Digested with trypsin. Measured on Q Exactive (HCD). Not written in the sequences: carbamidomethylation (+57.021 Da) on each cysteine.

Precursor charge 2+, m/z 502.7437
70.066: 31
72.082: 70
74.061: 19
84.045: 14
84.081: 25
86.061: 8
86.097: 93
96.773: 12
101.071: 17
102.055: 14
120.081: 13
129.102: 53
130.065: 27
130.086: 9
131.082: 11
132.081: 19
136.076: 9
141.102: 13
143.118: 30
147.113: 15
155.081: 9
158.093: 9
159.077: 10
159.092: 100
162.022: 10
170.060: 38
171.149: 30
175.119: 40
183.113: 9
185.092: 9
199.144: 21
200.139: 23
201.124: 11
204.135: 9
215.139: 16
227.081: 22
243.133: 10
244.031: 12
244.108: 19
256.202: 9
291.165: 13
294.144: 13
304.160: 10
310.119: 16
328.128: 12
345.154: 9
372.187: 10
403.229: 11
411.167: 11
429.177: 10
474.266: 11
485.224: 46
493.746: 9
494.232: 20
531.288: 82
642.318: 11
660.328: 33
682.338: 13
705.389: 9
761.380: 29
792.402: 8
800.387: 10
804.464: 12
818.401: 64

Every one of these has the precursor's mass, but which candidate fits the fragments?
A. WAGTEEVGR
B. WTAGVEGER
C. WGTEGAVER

Answer: C

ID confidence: 0.99
Assignments:
Imm-V: 72.082
Imm-T: 74.061
Imm-E-H2O: 84.045
Imm-E: 102.055
y1-NH3: 158.093
Imm-W: 159.092
y1: 175.119
b2: 244.108
y2: 304.160
b3: 345.154
y7-H2O(2+): 372.187
y3: 403.229
y4: 474.266
prec-NH3(2+): 494.232
y5: 531.288
y6-H2O: 642.318
y6: 660.328
y7: 761.380
y8-H2O: 800.387
y8: 818.401